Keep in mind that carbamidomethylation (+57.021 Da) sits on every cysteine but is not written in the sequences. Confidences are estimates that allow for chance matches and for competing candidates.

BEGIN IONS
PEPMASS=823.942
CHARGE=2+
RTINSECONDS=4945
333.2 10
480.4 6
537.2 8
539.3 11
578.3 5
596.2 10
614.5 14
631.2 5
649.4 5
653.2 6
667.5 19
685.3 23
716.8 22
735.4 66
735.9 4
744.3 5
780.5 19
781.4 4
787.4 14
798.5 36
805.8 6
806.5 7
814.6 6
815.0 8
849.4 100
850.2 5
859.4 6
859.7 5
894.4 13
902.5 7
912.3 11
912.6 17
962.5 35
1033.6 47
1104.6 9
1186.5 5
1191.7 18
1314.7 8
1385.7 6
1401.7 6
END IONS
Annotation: 333.2 (y3 +SAR), 480.4 (y4 +F), 537.2 (y5 +G), 735.4 (y7 +PT), 849.4 (y8 +N), 962.5 (y9 +I), 1033.6 (y10 +A), 1104.6 (y11 +A), 1191.7 (y12 +S), 716.8 (y14++ +IQ), 614.5 (b6), 685.3 (b7 +A), 798.5 (b8 +I), 912.6 (b9 +N), 1314.7 (b13), 1401.7 (b14 +S), 667.5 (b7-H2O), 780.5 (b8-H2O), 894.4 (b9-H2O), 596.2 (y12++ or b6-H2O), 815.0 (precursor-H2O++)
First choice: TIIQSAAINPTGFSAR
Chance of being right: 0.99
Mods: none; Elemental formula: C72H119N21O23; Monoisotopic mass: 1645.8788 Da; Protein match: Gamma carbonic anhydrase (AB1Y20_008146, A0AB34IU48); Location: 117-132; Organism: Prymnesium parvum; Precursor neutral mass: 1645.869 Da

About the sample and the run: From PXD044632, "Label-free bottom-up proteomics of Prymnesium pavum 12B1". Derived from Prymnesium parvum. Recorded for this sample: strain: 12B1; material: lyophilized cell pellet; extract: tryptic peptides (urea/SDS lysate). Digested with trypsin. Spectra were recorded on Orbitrap Fusion using CID fragmentation. MS2 resolution: low (0.5 m/z tolerance).